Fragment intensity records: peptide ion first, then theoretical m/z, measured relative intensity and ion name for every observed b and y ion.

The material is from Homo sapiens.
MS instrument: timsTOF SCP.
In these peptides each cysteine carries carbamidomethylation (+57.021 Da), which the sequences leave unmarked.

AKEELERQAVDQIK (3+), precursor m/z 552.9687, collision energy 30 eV
```
260.197; 6 y2
286.158; 10 b5^2
329.182; 14 b3
388.255; 20 y3
428.730; 6 b7^2
458.225; 10 b4
479.277; 12 y8^2
492.759; 11 b8^2
503.282; 12 y4
528.278; 12 b9^2
543.799; 25 y9^2
571.309; 5 b5
577.812; 10 b10^2
600.341; 22 y10^2
602.351; 13 y5
635.325; 20 b11^2
664.862; 45 y11^2
673.388; 3 y6
699.355; 13 b12^2
700.351; 4 b6
729.383; 100 y12^2
755.897; 7 b13^2
793.431; 15 y13^2
801.446; 5 y7
856.452; 8 b7
957.548; 6 y8
1055.548; 2 b9
1154.616; 2 b10
1199.674; 2 y10
1269.643; 3 b11
```

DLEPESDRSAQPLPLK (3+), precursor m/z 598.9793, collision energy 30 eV
```
357.250; 72 y3
358.161; 66 b3
470.334; 58 y4
567.386; 75 y5
606.341; 73 y11^2
663.302; 44 b12^2
670.862; 75 y12^2
719.388; 100 y13^2
719.844; 86 b13^2
783.910; 58 y14^2
```

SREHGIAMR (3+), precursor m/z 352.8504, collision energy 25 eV
```
244.140; 68 b2
284.135; 82 b5^2
340.677; 100 b6^2
373.183; 48 b3
377.197; 68 y3
485.256; 30 y8^2
490.281; 58 y4
510.242; 69 b4
547.302; 70 y5
567.263; 58 b5
```

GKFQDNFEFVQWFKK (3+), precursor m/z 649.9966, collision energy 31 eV
```
333.192; 73 b3
422.276; 65 y3
491.779; 81 y7^2
556.300; 77 y8^2
557.254; 69 b9^2
608.355; 42 y4
690.321; 27 b6
736.414; 75 y5
835.482; 74 y6
881.933; 72 y13^2
901.438; 100 b14^2
966.432; 39 b8
982.551; 58 y7
1113.500; 30 b9
```

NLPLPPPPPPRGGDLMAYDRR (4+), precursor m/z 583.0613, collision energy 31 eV
```
325.187; 42 b3
331.220; 56 y2
438.271; 43 b4
462.740; 40 y7^2
609.310; 56 y4
752.378; 100 y13^2
800.904; 39 y14^2
849.431; 72 y15^2
897.957; 16 y16^2
923.535; 44 b9
```

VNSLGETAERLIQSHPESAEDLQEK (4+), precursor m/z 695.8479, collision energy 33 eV
```
276.155; 46 y2
301.151; 100 b3
404.214; 57 y3
517.298; 56 y4
573.270; 60 y10^2
632.325; 40 y5
706.381; 7 b13^2
772.384; 68 b8
919.437; 18 y8
1048.479; 48 y9
1145.532; 48 y10
1282.591; 20 y11
```

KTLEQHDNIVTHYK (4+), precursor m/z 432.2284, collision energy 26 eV
```
310.176; 65 y2
447.235; 46 y3
483.736; 100 b8^2
540.278; 74 b9^2
548.283; 61 y4
563.786; 45 y9^2
600.335; 48 b5
647.351; 80 y5
692.336; 86 y11^2
989.505; 49 y8
```

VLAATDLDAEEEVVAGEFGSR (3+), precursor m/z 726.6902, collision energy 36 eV
```
461.243; 100 y9^2
652.305; 50 y6
723.342; 60 y7
799.420; 64 b8
822.410; 54 y8
```

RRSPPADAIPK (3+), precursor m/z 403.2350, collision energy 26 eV
```
244.166; 53 y2
390.709; 100 b7^2
426.228; 58 b8^2
482.770; 69 b9^2
497.294; 21 b4
665.384; 17 b6
711.404; 45 y7
780.411; 19 b7
808.456; 27 y8
851.448; 48 b8
```

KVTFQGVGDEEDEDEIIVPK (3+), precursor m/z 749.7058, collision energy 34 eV
```
244.166; 46 y2
329.218; 100 b3
456.318; 44 y4
569.402; 57 y5
760.435; 46 b7
813.472; 25 y7
942.514; 35 y8
1061.526; 37 b10
```

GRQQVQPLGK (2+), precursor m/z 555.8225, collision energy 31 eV
```
342.188; 66 b3
414.271; 100 y4
470.247; 83 b4
569.315; 79 b5
697.374; 78 b6
769.457; 36 y7
907.511; 34 b8
964.532; 65 b9
```

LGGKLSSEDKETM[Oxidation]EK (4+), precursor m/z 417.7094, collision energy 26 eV
```
276.155; 57 y2
327.144; 91 y5^2
356.229; 89 b4
391.192; 100 y6^2
448.705; 7 y7^2
469.313; 34 b5
513.226; 25 y8^2
524.238; 48 y4
556.345; 64 b6
556.742; 85 y9^2
600.258; 77 y10^2
643.377; 47 b7
653.281; 68 y5
656.800; 90 y11^2
720.848; 62 y12^2
749.359; 38 y13^2
781.376; 47 y6
896.403; 94 y7
```

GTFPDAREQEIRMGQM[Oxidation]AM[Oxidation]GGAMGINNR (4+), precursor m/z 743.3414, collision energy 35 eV
```
289.162; 34 y2
373.185; 50 b7^2
403.198; 88 b4
403.205; 45 y3
516.289; 49 y4
554.255; 80 y11^2
573.310; 89 y5
704.351; 74 y6
720.313; 82 y14^2
745.363; 93 b7
775.388; 72 y7
889.431; 100 y9
932.427; 67 b16^2
967.946; 88 b17^2
```

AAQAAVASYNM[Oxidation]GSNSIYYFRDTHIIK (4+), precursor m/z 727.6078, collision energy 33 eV
```
271.140; 100 b3
342.177; 85 b4
413.214; 46 b5
510.340; 73 y4
512.283; 70 b6
515.296; 70 y8^2
583.320; 60 b7
611.388; 23 y5
670.352; 13 b8
678.359; 87 y10^2
778.417; 67 y12^2
835.438; 58 y13^2
878.954; 59 y14^2
907.465; 97 y15^2
```